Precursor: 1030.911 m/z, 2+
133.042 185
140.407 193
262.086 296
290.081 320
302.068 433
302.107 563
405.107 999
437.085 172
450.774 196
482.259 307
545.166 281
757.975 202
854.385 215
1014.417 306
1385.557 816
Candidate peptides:
  C[+57.0215]EDASIDQQC[+57.0215]GADESFTK, probability 0.90
Theoretical neutral mass: 2059.8099 Da; Backbone bonds with an ion: 6 of 17; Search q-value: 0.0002; Order not shown by the fragments: C1-E2, A4-I6, D7-Q9, G11-E14, S15-K18
Fragment annotation:
133.042 185 a1
140.407 193 none
262.086 296 a2
290.081 320 b2
302.068 433 none
302.107 563 none
405.107 999 b3
437.085 172 none
450.774 196 none
482.259 307 y4
545.166 281 b5-H2O
757.975 202 none
854.385 215 y8
1014.417 306 y9
1385.557 816 y12

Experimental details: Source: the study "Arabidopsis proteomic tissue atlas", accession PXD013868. Sampled organism(s): Arabidopsis thaliana. The sample: strain: Columbia-0; genotype: wild type. Proteolysis: trypsin. Note that the data were acquired on Q Exactive HF with HCD fragmentation.